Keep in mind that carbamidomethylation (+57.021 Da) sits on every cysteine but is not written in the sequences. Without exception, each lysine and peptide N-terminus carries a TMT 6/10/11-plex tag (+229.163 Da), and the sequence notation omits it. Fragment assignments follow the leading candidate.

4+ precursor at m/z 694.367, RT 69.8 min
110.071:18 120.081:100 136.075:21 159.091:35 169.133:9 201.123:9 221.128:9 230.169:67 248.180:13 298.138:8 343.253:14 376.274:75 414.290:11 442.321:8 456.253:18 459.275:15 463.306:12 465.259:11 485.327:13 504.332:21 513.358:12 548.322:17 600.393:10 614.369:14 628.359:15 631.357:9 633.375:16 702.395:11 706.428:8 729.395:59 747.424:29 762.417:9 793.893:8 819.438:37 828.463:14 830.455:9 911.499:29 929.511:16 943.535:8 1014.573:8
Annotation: 376.27: y1 +K, 548.32: y3 +GD, 343.25: b1 +L, 414.29: b2 +A, 485.33: b3 +A, 614.37: b4 +E, 729.40: b5 +D, 828.46: b6 +V, 929.51: b7 +T, 631.36: y4-CH4SO, 702.40: y5-CH4SO, 830.46: y6-CH4SO, 943.54: y7-CH4SO, 1014.57: y8-CH4SO, 911.50: b7-H2O, 201.12: int. VT, 110.07: Imm-H, 120.08: Imm-F, 230.17: cleaved tag
Sequence: LAAEDVTFIGPDTHAIQAM[Oxidation]GDK
Confidence: 90%
Also possible: none
Modified residues: oxidation on M19
Monoisotopic mass: 2773.4362 Da
Backbone bonds with an ion: 9 of 21
From protein: Propionyl-CoA carboxylase alpha chain, mitochondrial (Pcca, Q91ZA3)
Species: Mus musculus
Neutral mass: 2773.439 Da
Order taken from the database: F8-M19, G20-D21

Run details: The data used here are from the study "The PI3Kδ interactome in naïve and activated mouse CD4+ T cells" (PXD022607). Derived from Mus musculus. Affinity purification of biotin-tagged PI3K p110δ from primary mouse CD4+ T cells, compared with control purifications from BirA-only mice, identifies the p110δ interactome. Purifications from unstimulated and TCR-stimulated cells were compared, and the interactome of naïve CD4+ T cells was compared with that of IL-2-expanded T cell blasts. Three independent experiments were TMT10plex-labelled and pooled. Recorded for this sample: material: CD4+ T cell blasts; extract: streptavidin affinity purification; mixed: p110δ-AviTag vs control pull-down, unstimulated vs TCR-stimulated. The proteins had been digested by trypsin. Peptides were fragmented with HCD and the spectra were recorded on Q Exactive Plus.